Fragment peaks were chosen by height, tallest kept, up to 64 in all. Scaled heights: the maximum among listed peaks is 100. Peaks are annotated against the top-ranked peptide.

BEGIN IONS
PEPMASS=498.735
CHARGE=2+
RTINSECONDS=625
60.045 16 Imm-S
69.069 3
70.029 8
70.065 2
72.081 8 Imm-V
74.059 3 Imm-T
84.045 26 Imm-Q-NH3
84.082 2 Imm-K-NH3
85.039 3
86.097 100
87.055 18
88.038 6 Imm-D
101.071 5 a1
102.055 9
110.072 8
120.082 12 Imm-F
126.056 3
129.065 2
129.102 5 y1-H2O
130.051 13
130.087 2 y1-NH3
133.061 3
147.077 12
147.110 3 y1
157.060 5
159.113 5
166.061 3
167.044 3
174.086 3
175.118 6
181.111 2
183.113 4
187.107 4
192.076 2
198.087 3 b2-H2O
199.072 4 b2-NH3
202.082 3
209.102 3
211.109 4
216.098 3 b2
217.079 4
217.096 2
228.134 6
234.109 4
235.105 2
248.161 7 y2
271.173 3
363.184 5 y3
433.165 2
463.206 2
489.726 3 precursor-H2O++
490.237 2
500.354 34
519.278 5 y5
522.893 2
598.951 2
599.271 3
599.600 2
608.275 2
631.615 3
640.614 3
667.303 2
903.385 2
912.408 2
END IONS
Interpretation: QSDFGVDTK, 0.75; or other, 0.25
Precursor neutral mass: 995.455 Da

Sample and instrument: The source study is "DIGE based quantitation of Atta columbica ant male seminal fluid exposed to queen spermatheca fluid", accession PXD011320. Cleaved with trypsin. Which instrument? 6550 iFunnel Q-TOF LC/MS.